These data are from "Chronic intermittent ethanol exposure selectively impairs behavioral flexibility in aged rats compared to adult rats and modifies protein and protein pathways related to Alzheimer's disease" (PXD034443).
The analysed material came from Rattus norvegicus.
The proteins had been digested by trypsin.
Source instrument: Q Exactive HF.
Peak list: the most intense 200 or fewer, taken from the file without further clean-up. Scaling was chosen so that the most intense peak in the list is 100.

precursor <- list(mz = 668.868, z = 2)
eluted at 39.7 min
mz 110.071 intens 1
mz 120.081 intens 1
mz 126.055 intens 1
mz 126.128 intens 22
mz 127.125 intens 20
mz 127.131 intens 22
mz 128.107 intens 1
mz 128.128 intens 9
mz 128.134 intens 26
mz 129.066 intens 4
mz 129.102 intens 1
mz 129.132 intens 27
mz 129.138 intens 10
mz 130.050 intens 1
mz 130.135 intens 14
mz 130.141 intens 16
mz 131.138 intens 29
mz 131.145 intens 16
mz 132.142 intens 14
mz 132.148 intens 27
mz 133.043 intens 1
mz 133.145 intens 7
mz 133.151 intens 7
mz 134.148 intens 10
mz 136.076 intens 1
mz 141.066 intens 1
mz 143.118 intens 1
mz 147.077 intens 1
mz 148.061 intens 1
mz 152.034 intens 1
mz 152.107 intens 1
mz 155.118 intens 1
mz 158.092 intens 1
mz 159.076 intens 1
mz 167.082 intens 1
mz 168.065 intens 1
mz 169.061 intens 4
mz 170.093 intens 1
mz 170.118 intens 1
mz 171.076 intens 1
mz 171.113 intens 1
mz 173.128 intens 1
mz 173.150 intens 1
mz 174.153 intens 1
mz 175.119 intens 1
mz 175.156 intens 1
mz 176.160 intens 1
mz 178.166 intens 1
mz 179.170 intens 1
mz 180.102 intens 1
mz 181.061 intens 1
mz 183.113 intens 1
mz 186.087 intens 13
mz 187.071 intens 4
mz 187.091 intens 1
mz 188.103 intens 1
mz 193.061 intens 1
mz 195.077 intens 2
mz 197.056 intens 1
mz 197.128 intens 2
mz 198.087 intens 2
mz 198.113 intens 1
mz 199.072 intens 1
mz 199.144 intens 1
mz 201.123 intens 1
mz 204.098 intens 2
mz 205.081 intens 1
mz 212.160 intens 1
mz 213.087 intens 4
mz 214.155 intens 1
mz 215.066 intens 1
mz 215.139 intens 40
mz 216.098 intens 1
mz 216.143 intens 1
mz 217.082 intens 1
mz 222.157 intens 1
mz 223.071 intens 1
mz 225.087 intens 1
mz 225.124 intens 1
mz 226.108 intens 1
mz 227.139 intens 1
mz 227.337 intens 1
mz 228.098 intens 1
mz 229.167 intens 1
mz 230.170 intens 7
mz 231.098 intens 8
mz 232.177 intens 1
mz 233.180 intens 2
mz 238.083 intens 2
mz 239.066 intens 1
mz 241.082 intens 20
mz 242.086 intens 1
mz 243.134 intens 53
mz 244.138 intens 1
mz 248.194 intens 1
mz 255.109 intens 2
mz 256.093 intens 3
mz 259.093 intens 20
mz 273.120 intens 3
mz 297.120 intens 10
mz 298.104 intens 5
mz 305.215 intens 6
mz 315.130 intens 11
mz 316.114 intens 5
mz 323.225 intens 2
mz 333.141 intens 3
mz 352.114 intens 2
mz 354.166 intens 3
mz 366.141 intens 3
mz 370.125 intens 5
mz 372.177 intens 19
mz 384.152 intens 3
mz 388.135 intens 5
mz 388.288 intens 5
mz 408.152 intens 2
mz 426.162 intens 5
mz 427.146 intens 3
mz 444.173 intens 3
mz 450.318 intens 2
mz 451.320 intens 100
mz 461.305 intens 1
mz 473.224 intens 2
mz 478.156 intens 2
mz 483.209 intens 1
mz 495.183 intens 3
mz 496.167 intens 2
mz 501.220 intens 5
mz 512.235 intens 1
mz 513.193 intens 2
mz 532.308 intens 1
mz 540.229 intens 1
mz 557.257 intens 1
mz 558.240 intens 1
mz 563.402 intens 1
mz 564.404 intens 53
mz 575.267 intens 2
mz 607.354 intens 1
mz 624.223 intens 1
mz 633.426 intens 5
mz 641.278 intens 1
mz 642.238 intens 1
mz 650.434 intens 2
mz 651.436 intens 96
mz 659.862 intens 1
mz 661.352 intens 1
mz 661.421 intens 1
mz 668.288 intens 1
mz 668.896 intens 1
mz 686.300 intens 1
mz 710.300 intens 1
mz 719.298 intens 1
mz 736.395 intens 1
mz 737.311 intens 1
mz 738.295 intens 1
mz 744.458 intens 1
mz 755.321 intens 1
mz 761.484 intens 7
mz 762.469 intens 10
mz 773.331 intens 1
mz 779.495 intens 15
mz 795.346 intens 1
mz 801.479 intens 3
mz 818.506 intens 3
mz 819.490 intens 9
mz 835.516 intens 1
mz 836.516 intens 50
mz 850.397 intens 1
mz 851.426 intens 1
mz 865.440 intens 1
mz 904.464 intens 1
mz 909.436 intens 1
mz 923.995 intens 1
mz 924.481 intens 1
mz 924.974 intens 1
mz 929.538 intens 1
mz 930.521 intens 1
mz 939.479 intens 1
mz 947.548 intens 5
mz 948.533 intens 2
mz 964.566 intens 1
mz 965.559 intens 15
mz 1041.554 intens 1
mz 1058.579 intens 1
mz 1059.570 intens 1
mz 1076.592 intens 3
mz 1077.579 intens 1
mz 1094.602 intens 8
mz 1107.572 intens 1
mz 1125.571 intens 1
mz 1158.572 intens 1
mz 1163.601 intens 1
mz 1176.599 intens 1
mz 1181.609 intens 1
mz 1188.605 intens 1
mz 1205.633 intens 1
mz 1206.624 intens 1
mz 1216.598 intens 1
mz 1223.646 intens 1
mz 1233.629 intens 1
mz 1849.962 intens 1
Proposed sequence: LEEEGQSLK(tmtpro) (99%)
Modifications: a TMTpro tag on K9; Chemical formula: C51[13C]7H98N12[15N]2O21; Intensity explained: 88%; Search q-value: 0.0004; Protein: Glial fibrillary acidic protein (Gfap, P47819); Species: Rattus norvegicus; Stretches of unproven order: none
Identified fragments:
126.128  reporter ion
127.125  reporter ion
127.131  reporter ion
128.128  reporter ion
128.134  reporter ion
129.132  reporter ion
129.138  reporter ion
130.135  reporter ion
130.141  reporter ion
131.138  reporter ion
131.145  reporter ion
132.142  reporter ion
132.148  reporter ion
133.145  reporter ion
133.151  reporter ion
134.148  reporter ion
158.092  internal GQ-CO
159.076  internal EG-CO
169.061  internal EG-H2O
173.128  internal SL-CO
183.113  internal SL-H2O
186.087  internal GQ
187.071  internal EG
187.091  internal GQ+i
188.103  internal QS-CO
198.087  internal QS-H2O
201.123  internal SL
215.139  a2
216.098  internal QS
216.143  a2+i
225.124  b2-H2O
231.098  internal EE-CO
241.082  internal EE-H2O
242.086  internal EE-H2O+i
243.134  b2
244.138  b2+i
255.109  internal GQS-H2O
259.093  internal EE
273.120  internal GQS
297.120  internal EGQ-H2O
298.104  internal EEG-H2O
305.215  intact tag
315.130  internal EGQ
316.114  internal EEG
354.166  b3-H2O
370.125  internal EEE-H2O
372.177  b3
388.135  internal EEE
444.173  internal EEGQ
451.320  y1
473.224  a4
483.209  b4-H2O
501.220  b4
540.229  b5-H2O
558.240  b5
564.404  y2
633.426  y3-H2O
651.436  y3
659.862  parent-H2O^2
686.300  b6
755.321  b7-H2O
761.484  y4-H2O
762.469  y4-NH3
773.331  b7
779.495  y4
818.506  y5-H2O
819.490  y5-NH3
836.516  y5
947.548  y6-H2O
948.533  y6-NH3
965.559  y6
1076.592  y7-H2O
1077.579  y7-NH3
1094.602  y7
1205.633  y8-H2O
1223.646  y8